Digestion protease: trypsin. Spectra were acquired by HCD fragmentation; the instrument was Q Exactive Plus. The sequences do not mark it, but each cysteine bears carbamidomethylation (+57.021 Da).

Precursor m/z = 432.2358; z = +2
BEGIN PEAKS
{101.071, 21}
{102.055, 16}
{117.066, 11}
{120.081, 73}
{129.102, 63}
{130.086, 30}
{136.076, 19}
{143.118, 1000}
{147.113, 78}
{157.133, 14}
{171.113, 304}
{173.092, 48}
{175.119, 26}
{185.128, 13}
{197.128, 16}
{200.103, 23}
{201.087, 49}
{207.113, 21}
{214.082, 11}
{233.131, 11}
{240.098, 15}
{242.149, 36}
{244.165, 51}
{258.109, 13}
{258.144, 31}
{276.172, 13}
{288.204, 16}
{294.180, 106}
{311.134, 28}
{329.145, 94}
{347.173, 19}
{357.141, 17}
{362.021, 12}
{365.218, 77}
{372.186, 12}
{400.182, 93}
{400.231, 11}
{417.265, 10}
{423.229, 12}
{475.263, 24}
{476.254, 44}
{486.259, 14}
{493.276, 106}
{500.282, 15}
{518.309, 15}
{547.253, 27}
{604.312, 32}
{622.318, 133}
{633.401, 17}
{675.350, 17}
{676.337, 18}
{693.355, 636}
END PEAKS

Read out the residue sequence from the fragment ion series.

The 2+ precursor ion, m/z 432.2358, has neutral mass 862.457 Da.

y series from the C-terminal end, starting value H2O + H+ (19.018):
y1 147.113: +128.095 = K
y2 294.180: +147.067 = F
y3 365.218: +71.038 = A
y4 493.276: +128.058 = Q
y5 622.318: +129.042 = E
y6 693.355: +71.037 = A
Subtracting the last y ion from MH+: 170.11 = a gap consistent with A + V, or G + L/I

The b-ion series, read from the N-terminus, with a start of 1.007 (one proton):
b2 171.113: +170.106 = a gap consistent with A + V, or G + L/I
b3 242.149: +71.036 = A

Combined: [170.106]AEQAFK. These steps give only the mass of each gap.

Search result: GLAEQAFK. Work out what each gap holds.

170.106 Da is GL, whose residues add up to 170.106.
Peptide mass: 862.455 Da (calculated).

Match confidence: 99%
Labelled peaks: Q immonium 101.071 | E immonium 102.055 | F immonium 120.081 | y1-H2O 129.102 | y1-NH3 130.086 | a2 143.118 | y1 147.113 | int. LA-CO 157.133 | b2 171.113 | int. AE-CO 173.092 | int. LA 185.128 | int. QA 200.103 | int. AE 201.087 | int. EQ-H2O 240.098 | b3 242.149 | int. EQ 258.109 | y2-H2O 276.172 | y2 294.180 | int. AEQ-H2O 311.134 | int. AEQ 329.145 | int. QAF 347.173 | y3 365.218 | int. AEQA 400.182 | parent-H2O 2+ 423.229 | y4-H2O 475.263 | y4-NH3 476.254 | y4 493.276 | y5-H2O 604.312 | y5 622.318 | y6-H2O 675.350 | y6 693.355